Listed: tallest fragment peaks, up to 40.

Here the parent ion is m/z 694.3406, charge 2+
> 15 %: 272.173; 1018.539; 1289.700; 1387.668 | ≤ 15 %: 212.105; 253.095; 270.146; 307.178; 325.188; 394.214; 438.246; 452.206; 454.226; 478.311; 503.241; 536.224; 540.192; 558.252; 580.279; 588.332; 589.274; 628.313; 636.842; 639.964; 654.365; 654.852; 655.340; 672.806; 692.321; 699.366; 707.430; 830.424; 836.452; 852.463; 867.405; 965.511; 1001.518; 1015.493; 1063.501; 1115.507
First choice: NPLEELRPS[Phospho]PR [99%]
Modified residues: phosphorylation on S9 | Molecular formula: C56H95N18O21P | Calculated mass: 1386.6657 Da | Precursor error: +0.7 ppm | Bonds covered: 6 of 10 | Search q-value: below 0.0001 | Protein's organism: Homo sapiens | Precursor neutral mass: 1386.667 Da | Order taken from the database: N1-P2, E5-L6, P8-S9, P10-R11
Assignments:
mz,ion
212.105,b2
272.173,y2
307.178,b3-H2O
325.188,b3
438.246,y4-H3PO4
454.226,b4
536.224,y4
580.279,y9-NH3^2
588.332,y10-H3PO4^2
628.313,y10-H2O^2
692.321,y5
707.430,y6-H3PO4
852.463,b7
965.511,y8-H3PO4
1018.539,b9-H3PO4
1063.501,y8

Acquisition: The sample originates from Homo sapiens. Proteolytic enzyme: trypsin. MS used: Q Exactive HF-X. Fragments with a clear isotope pattern were recalculated as singly charged ions.